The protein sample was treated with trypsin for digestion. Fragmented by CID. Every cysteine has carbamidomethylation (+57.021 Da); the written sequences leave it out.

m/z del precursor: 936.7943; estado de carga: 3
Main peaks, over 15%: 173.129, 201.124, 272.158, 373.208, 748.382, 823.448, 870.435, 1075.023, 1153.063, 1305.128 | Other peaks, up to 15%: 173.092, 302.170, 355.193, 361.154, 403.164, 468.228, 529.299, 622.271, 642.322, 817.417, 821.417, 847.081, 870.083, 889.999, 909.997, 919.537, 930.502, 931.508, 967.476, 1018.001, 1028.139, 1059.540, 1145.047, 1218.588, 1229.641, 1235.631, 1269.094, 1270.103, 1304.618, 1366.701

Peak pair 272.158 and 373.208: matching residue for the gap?
The spacing comes out at 101.050. That corresponds to threonine (T), residue mass 101.048.

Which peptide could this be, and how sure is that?
1. TVATMGVNTEYFQHAVEIQGEVQTR (confidence 99%)

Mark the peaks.
173.092 -> int AT, 173.129 -> a2+, 201.124 -> b2+, 272.158 -> b3+, 355.193 -> b4-H2O+, 361.154 -> int ATMG, 373.208 -> b4+, 642.322 -> b7-H2O+, 817.417 -> y7+, 821.417 -> y14++, 870.083 -> y23+++, 930.502 -> y8+, 931.508 -> y8+ iso1, 967.476 -> y16++, 1018.001 -> y17++, 1059.540 -> y9+, 1075.023 -> y18++, 1145.047 -> b21-NH3++, 1153.063 -> y20++, 1218.588 -> y21++, 1229.641 -> y11+, 1269.094 -> y22++, 1304.618 -> y23++, 1305.128 -> y23++ iso1, 1366.701 -> y12+